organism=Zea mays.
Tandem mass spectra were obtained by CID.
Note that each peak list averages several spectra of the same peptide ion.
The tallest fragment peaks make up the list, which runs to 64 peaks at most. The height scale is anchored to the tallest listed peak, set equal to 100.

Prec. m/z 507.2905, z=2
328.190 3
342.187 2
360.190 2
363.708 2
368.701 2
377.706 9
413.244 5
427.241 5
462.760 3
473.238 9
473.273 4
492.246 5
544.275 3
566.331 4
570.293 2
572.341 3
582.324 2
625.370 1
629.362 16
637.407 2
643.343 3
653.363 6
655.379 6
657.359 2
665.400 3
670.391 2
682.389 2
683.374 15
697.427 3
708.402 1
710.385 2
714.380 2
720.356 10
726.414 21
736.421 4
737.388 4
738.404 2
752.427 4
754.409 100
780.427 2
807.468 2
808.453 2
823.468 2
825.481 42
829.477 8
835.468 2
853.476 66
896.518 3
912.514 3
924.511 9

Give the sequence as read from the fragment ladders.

Charge 2+ and m/z 507.2905 put the neutral mass of the precursor at 1012.566 Da.

y ions, from the C-terminus, starting at water plus a proton (19.018):
y 697.427: +678.409 = a gap that this step does not resolve
y 825.481: +128.054 = Q
y 912.514: +87.033 = S
Step from the last y ion to MH+: 101.06 = T

b series (read from the N-terminus; start 1.007, a proton):
b 473.238: +472.231 = a gap that this step does not resolve
b 570.293: +97.055 = P
b 683.374: +113.081 = L/I
b 754.409: +71.035 = A
b 853.476: +99.067 = V
b 924.511: +71.035 = A
MH+ less water exceeds the last b ion by 71.05, corresponding to A

Given the precursor mass, the b ion at 473.238 and the y ion at 697.427 break bonds that are 156.08 apart: R

Spectrum assigned to TSQRPLAVAA (calc. 1012.567 Da). The masses do not tell L from I, so that choice is not read from the ladders.

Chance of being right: 99%
Peaks accounted for: 754.409: b(7)+ | 853.476: b(8)+ | 825.481: y(8)+ | 726.414: a(7)+ | 683.374: b(6)+ | 377.706: b(7)++ | 473.238: b(4)+ | 924.511: b(9)+ | 655.379: a(6)+ | 427.241: b(8)++ | 413.244: y(8)++ | 737.388: b(7)-NH3+ | 697.427: y(7)+ | 896.518: a(9)+ | 912.514: y(9)+ | 462.760: b(9)++ | 342.187: b(6)++ | 835.468: b(8)-H2O+ | 808.453: y(8)-NH3+ | 738.404: b(7)-NH3+ isotope | 570.293: b(5)+ | 368.701: b(7)-H2O++